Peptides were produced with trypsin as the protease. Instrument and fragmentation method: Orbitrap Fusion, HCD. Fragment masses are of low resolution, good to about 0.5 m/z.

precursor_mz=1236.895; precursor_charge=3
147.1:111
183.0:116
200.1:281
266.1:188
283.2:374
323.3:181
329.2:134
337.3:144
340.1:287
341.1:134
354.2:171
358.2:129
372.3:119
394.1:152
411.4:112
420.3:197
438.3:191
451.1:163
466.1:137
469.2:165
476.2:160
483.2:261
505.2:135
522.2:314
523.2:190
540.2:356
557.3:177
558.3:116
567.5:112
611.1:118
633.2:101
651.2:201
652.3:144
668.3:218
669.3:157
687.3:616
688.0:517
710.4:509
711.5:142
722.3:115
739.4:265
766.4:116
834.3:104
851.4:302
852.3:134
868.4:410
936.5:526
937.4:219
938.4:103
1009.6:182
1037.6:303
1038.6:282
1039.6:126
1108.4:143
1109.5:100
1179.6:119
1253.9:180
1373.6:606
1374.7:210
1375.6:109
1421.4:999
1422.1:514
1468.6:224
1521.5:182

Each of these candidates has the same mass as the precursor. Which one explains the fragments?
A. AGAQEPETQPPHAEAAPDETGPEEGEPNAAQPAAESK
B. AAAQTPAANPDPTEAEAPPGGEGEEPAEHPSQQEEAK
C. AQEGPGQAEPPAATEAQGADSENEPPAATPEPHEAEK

Pick C, AQEGPGQAEPPAATEAQGADSENEPPAATPEPHEAEK.

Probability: 99%
Annotation:
mz,ion
147.1,y1
476.2,y4
710.4,y6
420.3,y7++
936.5,y8
1037.6,y9
1179.6,y11
1373.6,y13
1421.4,y28++
1521.5,y30++
200.1,b2
329.2,b3
483.2,b5
540.2,b6
668.3,b7
739.4,b8
868.4,b9
183.0,b2-NH3
466.1,b5-NH3
522.2,b6-H2O
651.2,b7-NH3
722.3,b8-NH3
851.4,b9-NH3
358.2,a4
711.5,y6 M+1
852.3,b9-NH3 M+1
937.4,y8 M+1
1374.7,y13 M+1